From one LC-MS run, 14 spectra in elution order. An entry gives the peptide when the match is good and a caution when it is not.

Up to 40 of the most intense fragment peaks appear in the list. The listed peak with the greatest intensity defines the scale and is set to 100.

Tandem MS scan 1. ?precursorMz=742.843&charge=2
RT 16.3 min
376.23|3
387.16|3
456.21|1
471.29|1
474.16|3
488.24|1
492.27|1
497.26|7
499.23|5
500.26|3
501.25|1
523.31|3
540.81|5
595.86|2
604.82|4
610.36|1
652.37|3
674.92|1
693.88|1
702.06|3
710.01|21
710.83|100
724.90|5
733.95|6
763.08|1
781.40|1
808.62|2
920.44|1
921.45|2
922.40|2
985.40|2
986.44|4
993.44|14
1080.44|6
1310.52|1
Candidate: EFQSPDEEM[+15.9949]K[+229.1629]
Certainty: 0.99
Intensity explained: 26%
Neutral mass: 1483.671 Da
Ion assignments: 376.23 y(1), 387.16 b(3)-H2O, 474.16 b(4)-H2O, 497.26 y(6)²⁺, 523.31 y(2), 540.81 y(7)²⁺, 604.82 y(8)²⁺, 652.37 y(3), 733.95 precursor-H2O²⁺, 781.40 y(4), 993.44 y(6), 1080.44 y(7)

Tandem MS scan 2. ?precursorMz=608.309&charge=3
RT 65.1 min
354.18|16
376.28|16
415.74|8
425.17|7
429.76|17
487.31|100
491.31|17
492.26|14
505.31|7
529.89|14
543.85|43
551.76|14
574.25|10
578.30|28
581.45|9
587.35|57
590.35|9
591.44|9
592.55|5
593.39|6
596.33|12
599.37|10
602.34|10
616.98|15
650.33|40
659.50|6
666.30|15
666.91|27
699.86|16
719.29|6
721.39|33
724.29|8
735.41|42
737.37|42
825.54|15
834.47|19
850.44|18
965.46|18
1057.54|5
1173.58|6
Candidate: [+229.1629]-C[+57.0215]LAFHDISPQAPTH
Certainty: 0.99
Intensity explained: 72%
Neutral mass: 1821.905 Da
Termini: one end was not made by the enzyme
Ion assignments: 354.18 y(3), 425.17 y(4), 429.76 b(5)²⁺, 487.31 b(6)²⁺, 543.85 b(7)²⁺, 551.76 y(10)²⁺, 574.25 b(3), 578.30 b(8)-H2O²⁺, 587.35 b(8)²⁺, 602.34 precursor-H2O³⁺, 650.33 y(6), 699.86 b(10)²⁺, 719.29 y(7)-H2O, 721.39 b(4), 735.41 b(11)²⁺, 737.37 y(7), 825.54 b(13)-H2O²⁺, 834.47 b(13)²⁺, 850.44 y(8), 965.46 y(9), 1173.58 b(8)

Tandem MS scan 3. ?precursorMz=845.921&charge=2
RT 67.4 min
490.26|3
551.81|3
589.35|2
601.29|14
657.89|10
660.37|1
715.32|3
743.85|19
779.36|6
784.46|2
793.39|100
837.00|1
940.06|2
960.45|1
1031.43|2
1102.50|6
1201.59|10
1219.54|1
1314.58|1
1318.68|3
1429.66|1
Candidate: [+229.1629]-EENTQEAAVLN[+0.9840]GVS
Certainty: 0.90
Intensity explained: 19%
Neutral mass: 1689.827 Da
Ion assignments: 490.26 y(5), 589.35 y(6), 657.89 y(13)-H2O²⁺ or b(10)²⁺, 660.37 y(7), 960.45 b(6), 1031.43 b(7), 1102.50 b(8), 1201.59 b(9), 1429.66 b(11)

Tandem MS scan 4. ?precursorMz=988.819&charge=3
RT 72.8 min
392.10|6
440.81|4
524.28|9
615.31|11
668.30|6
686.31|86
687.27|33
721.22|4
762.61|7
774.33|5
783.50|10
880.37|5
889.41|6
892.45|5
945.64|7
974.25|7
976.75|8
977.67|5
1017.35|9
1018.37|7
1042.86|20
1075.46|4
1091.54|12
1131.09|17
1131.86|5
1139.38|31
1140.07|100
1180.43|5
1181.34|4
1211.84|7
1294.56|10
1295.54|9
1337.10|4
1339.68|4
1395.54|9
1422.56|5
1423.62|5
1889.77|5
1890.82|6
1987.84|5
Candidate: [+229.1629]-QQEAPPPPPPATTQNYQDSYSYVR with an M+1 precursor
Certainty: 0.90
Close rivals: [+229.1629]-QQEAPPPPPPATTQNYQ[+0.9840]DSYSYVR (0.05)
The 1 Da shift has two readings: isotope or deamidation.
Intensity explained: 56%
Neutral mass: 2963.435 Da (M+1 peak)
Ion assignments, taking the likeliest candidate: 440.81 b(6)²⁺, 524.28 y(4), 615.31 b(3), 668.30 b(4)-H2O, 686.31 b(4), 774.33 y(6), 783.50 b(5), 880.37 b(6), 889.41 y(7), 892.45 b(15)²⁺, 945.64 y(16)²⁺, 974.25 b(16)²⁺, 1017.35 y(8), 1042.86 y(18)²⁺, 1139.38 b(19)²⁺ or y(20)²⁺, 1180.43 y(9), 1181.34 y(9)+i, 1294.56 y(10), 1295.54 y(10)+i, 1339.68 b(11), 1395.54 b(23)²⁺, 1422.56 y(11), 1423.62 y(11)+i, 1889.77 y(16), 1890.82 y(16)+i

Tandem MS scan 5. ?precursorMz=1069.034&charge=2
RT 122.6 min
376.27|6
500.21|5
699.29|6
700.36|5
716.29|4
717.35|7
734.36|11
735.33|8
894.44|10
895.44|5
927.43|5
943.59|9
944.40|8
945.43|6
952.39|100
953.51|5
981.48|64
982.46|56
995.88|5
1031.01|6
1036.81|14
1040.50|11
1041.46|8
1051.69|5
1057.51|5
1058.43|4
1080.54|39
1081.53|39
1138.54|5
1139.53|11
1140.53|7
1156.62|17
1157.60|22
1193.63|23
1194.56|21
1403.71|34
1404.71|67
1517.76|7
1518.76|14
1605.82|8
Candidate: FSPNSSNPIIVSC[+57.0215]GWDK[+229.1629]
Certainty: 0.99
Intensity explained: 57%
Neutral mass: 2136.053 Da
Ion assignments: 376.27 y(1), 716.29 b(7)-H2O, 734.36 b(7) or y(4), 894.44 y(5), 895.44 y(5)+i, 927.43 b(9)-NH3, 952.39 y(15)²⁺, 981.48 y(6), 1040.50 b(10)-NH3, 1041.46 b(10)-NH3+i, 1057.51 b(10), 1080.54 y(7), 1138.54 b(11)-H2O, 1139.53 b(11)-NH3, 1140.53 b(11)-NH3+i, 1156.62 b(11), 1193.63 y(8), 1194.56 y(8)+i, 1403.71 y(10), 1517.76 y(11)

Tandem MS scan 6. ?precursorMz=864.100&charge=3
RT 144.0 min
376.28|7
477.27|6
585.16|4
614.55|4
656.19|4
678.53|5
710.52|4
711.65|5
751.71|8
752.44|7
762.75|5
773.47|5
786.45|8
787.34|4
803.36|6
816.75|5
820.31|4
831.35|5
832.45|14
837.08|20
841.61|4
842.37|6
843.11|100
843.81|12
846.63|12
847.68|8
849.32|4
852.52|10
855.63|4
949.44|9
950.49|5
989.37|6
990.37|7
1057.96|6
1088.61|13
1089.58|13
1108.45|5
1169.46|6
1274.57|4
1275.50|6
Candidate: [+229.1629]-LGAGQFGEVWM[+15.9949]GYYN[+0.9840]GHTK[+229.1629]
Certainty: 0.95
Intensity explained: 27%
Neutral mass: 2589.278 Da
Ion assignments: 376.28 y(1), 477.27 y(2), 656.19 b(5), 751.71 y(10)²⁺, 786.45 y(5), 787.34 y(5)+i, 803.36 b(6), 832.45 a(7), 842.37 b(7)-H2O, 949.44 y(6), 950.49 y(6)+i, 1088.61 b(9), 1169.46 y(8), 1274.57 b(10)

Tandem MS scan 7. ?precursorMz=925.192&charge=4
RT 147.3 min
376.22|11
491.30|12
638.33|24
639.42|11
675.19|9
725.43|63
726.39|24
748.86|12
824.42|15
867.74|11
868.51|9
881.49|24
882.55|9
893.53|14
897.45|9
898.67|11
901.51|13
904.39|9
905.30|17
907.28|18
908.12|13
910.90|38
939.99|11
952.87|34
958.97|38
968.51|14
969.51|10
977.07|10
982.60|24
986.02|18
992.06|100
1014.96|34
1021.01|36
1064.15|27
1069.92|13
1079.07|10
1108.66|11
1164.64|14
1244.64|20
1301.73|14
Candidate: [+229.1629]-MTVAHMWFDN[+0.9840]QIHEADTTENQSGVSFDK[+229.1629]
Certainty: 0.35
Close rivals: [+229.1629]-MTVAHMWFDNQ[+0.9840]IHEADTTENQSGVSFDK[+229.1629] (0.10); [+229.1629]-MTVAHMWFDNQIHEADTTENQSGVSFDK[+229.1629] with an M+1 precursor (0.05)
Neutral mass: 3696.739 Da
Ion assignments, taking the likeliest candidate: 376.22 y(1), 491.30 y(2), 638.33 y(3), 639.42 y(3)+i, 725.43 y(4), 726.39 y(4)+i, 824.42 y(5), 881.49 y(6), 882.55 y(6)+i, 910.90 b(21)³⁺, 939.99 b(22)³⁺, 958.97 b(23)³⁺, 968.51 y(7), 969.51 y(7)+i, 977.07 b(14)-H2O²⁺ or y(23)³⁺, 986.02 b(14)²⁺, 992.06 b(24)³⁺, 1021.01 b(25)³⁺, 1069.92 b(26)³⁺ or b(16)-H2O²⁺, 1079.07 b(16)²⁺, 1244.64 b(19)²⁺, 1301.73 b(20)²⁺

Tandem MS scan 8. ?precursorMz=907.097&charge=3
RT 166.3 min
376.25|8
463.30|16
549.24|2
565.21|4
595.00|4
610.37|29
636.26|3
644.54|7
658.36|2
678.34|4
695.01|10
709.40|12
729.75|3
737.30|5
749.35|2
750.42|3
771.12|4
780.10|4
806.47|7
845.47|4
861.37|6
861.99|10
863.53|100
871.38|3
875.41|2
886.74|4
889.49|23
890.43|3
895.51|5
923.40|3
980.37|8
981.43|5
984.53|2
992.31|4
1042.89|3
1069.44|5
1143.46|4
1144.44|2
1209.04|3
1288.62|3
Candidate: [+229.1629]-LVTS[+27.9949]PC[+57.0215]C[+57.0215]IVTSTYGWTANM[+15.9949]ER
Certainty: 0.25
Close rivals: [+229.1629]-LVT[+27.9949]SPC[+57.0215]C[+57.0215]IVTSTYGWTANM[+15.9949]ER (0.10)
Positional isomers that this scan does not fully resolve.
Neutral mass: 2718.269 Da
Ion assignments, taking the likeliest candidate: 565.21 y(4), 636.26 y(5), 658.36 b(4), 695.01 b(10)²⁺, 737.30 y(6), 861.37 b(13)-H2O²⁺, 923.40 y(7), 980.37 y(8), 981.43 y(8)+i, 1143.46 y(9), 1144.44 y(9)+i

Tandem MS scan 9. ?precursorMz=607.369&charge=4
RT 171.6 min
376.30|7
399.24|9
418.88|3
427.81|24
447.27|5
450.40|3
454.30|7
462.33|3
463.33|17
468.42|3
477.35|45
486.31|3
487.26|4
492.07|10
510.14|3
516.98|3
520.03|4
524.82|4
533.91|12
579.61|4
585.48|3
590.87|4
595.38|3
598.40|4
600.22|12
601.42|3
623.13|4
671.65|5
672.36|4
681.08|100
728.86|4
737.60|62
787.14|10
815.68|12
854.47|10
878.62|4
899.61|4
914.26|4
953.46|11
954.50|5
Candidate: [+229.1629]-GVTIAS[-18.0106]GGVLPNIHPELLAK[+229.1629]
Certainty: 0.85
Intensity explained: 79%
Neutral mass: 2425.447 Da
Ion assignments: 376.30 y(1), 399.24 b(7)²⁺, 427.81 b(8)²⁺, 447.27 y(2), 477.35 b(9)²⁺, 487.26 b(3), 492.07 y(11)³⁺, 533.91 b(10)²⁺, 600.22 b(4), 681.08 y(10)²⁺, 737.60 y(11)²⁺, 787.14 y(12)²⁺, 815.68 y(13)²⁺, 854.47 b(8), 878.62 y(15)²⁺, 899.61 y(6), 914.26 y(16)²⁺, 953.46 b(9), 954.50 b(9)+i

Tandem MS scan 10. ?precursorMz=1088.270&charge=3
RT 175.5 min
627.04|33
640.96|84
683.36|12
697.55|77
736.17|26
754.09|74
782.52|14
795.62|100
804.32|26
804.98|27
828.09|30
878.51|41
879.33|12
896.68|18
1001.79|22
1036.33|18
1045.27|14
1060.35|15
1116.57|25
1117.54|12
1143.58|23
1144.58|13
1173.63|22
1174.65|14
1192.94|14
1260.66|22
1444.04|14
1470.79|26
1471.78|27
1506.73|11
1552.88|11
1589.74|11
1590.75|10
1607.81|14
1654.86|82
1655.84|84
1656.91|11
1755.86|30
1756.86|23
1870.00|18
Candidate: [+229.1629]-ASFGATGGPPAHLLTPSPLSGPGGSSLLEK[+229.1629] with an M+1 precursor
Certainty: 0.90
Intensity explained: 85%
Neutral mass: 3261.788 Da (M+1 peak)
Ion assignments: 640.96 b(12)²⁺, 697.55 b(13)²⁺, 736.17 y(13)²⁺, 754.09 b(14)²⁺, 795.62 y(22)³⁺ or b(15)-H2O²⁺, 804.32 b(15)²⁺, 828.09 y(15)²⁺, 878.51 y(16)²⁺ or b(8), 896.68 b(17)²⁺, 1001.79 b(19)²⁺, 1045.27 b(20)²⁺, 1060.35 y(19)²⁺, 1116.57 y(9), 1117.54 y(9)+i, 1143.58 b(11), 1144.58 b(11)+i, 1173.63 y(10), 1174.65 y(10)+i, 1192.94 y(22)²⁺, 1260.66 y(11), 1444.04 b(29)²⁺, 1470.79 y(13), 1471.78 y(13)+i, 1506.73 b(14), 1607.81 b(15), 1654.86 y(15), 1655.84 y(15)+i, 1755.86 y(16), 1756.86 y(16)+i

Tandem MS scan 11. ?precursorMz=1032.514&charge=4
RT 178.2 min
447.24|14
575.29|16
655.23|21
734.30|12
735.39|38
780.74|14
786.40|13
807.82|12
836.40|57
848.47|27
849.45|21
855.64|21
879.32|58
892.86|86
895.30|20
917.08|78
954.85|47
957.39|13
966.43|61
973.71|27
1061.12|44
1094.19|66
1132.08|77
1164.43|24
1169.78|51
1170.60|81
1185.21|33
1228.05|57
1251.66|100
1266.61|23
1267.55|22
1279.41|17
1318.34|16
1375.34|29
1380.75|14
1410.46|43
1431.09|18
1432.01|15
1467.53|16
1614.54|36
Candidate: [+229.1629]-AIVDC[+57.0215]GFEHPSEVQHEC[+57.0215]IPQAILGM[+15.9949]DVLC[+57.0215]QAK[+229.1629] with an M+1 precursor
Certainty: 0.90
Intensity explained: 21%
Neutral mass: 4126.027 Da (M+1 peak)
Ion assignments: 447.24 y(2), 575.29 y(3), 735.39 y(4), 786.40 b(12)²⁺, 836.40 b(13)²⁺, 848.47 y(5), 1164.43 y(18)²⁺, 1169.78 b(18)²⁺, 1266.61 y(9), 1267.55 y(9)+i, 1431.09 b(23)²⁺

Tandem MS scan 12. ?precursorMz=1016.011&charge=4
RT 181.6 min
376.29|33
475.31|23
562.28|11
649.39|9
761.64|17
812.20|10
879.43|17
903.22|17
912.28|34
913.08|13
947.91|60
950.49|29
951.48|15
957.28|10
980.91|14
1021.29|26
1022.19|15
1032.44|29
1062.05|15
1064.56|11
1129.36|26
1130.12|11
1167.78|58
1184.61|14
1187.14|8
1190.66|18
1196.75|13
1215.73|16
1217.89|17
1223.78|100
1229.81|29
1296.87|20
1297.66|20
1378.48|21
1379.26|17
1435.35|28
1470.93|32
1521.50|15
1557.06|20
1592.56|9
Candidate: [+229.1629]-TNVANFPGHSGPITSIAFSEN[+0.9840]GYYLATAADDSSVK[+229.1629]
Certainty: 0.35
Close rivals: [+229.1629]-TN[+0.9840]VANFPGHSGPITSIAFSENGYYLATAADDSSVK[+229.1629] (0.20); [+229.1629]-TNVAN[+0.9840]FPGHSGPITSIAFSENGYYLATAADDSSVK[+229.1629] (0.20)
Positional isomers that this scan does not fully resolve.
Neutral mass: 4060.015 Da
Ion assignments, taking the likeliest candidate: 376.29 y(1), 475.31 y(2), 562.28 y(3), 649.39 y(4), 761.64 b(13)²⁺, 812.20 b(14)²⁺, 879.43 y(6), 912.28 b(16)²⁺, 947.91 b(17)²⁺, 950.49 y(7), 951.48 y(7)+i, 1021.29 b(18)²⁺, 1064.56 b(19)²⁺, 1129.36 b(20)²⁺, 1167.78 y(20)-H2O²⁺ or b(9), 1296.87 b(23)²⁺, 1378.48 b(24)²⁺

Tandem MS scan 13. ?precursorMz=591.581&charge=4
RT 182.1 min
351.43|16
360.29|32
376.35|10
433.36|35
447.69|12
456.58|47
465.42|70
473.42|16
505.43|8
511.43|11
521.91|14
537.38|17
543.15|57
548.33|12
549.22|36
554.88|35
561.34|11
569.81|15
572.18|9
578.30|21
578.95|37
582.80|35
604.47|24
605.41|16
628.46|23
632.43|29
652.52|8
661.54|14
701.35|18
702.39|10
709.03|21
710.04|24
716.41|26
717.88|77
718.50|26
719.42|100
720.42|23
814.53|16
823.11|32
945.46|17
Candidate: [+229.1629]-AFLASPEYVNLPINGN[+0.9840]GK[+229.1629]
Certainty: 0.90
Close rivals: [+229.1629]-AFLASPEYVNLPIN[+0.9840]GNGK[+229.1629] (0.05)
Positional isomers that this scan does not fully resolve.
Intensity explained: 57%
Neutral mass: 2362.295 Da
Ion assignments, taking the likeliest candidate: 360.29 y(5)²⁺ or b(5)²⁺, 376.35 y(1), 433.36 y(2), 465.42 y(7)²⁺, 521.91 y(8)²⁺, 548.33 y(3), 561.34 b(3), 578.95 y(9)²⁺, 604.47 b(9)²⁺ or a(4), 605.41 y(4), 628.46 y(10)²⁺, 632.43 b(4), 652.52 b(10)-H2O²⁺, 661.54 b(10)²⁺, 709.03 b(11)-H2O²⁺, 710.04 y(11)²⁺, 717.88 b(11)²⁺, 719.42 y(5) or b(5), 823.11 y(13)²⁺ or b(13)²⁺, 945.46 b(7)

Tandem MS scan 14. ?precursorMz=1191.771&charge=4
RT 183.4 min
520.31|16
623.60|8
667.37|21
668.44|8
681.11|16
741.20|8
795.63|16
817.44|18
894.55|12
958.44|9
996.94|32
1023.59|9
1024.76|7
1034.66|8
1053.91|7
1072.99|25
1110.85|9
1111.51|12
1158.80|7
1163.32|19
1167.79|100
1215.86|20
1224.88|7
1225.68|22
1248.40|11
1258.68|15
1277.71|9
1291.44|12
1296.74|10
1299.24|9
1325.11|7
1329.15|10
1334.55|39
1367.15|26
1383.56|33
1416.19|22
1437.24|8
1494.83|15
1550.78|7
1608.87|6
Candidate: [+229.1629]-EEERK[+229.1629]DDNDEEEEDIDFFEDIDS[+79.9663]DEDEGGLFGSK[+229.1629]
Certainty: 0.80
Neutral mass: 4763.055 Da
Ion assignments: 520.31 y(3), 623.60 b(6)²⁺, 667.37 y(4), 668.44 y(4)+i, 681.11 b(7)²⁺, 795.63 b(9)²⁺, 894.55 y(7), 958.44 b(19)³⁺, 1023.59 y(8), 1024.76 y(8)+i, 1053.91 b(13)²⁺, 1110.85 b(14)²⁺, 1158.80 y(18)²⁺, 1215.86 y(19)²⁺, 1224.88 b(16)²⁺, 1329.15 b(29)³⁺, 1383.56 y(31)³⁺, 1550.78 b(21)²⁺

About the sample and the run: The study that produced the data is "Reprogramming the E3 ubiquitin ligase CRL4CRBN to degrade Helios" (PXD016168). The sample was sourced from Homo sapiens. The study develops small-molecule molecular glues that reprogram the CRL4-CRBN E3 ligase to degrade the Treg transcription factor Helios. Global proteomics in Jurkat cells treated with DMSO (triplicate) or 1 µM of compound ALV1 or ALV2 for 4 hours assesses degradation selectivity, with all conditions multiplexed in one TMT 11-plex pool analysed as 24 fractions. Sample details: run type: fraction series; strain: Jurkat; material: cells; health: T-cell acute lymphoblastic leukemia cell line; time: 4 hours; tmt channels: vehicle (DMSO) x3, ALV1 1 µM, ALV2 1 µM; fraction: 1. Digestion was done with trypsin. The measurements used Orbitrap Fusion Lumos as the mass spectrometer and CID for fragmentation. MS2 resolution: low (0.5 m/z tolerance).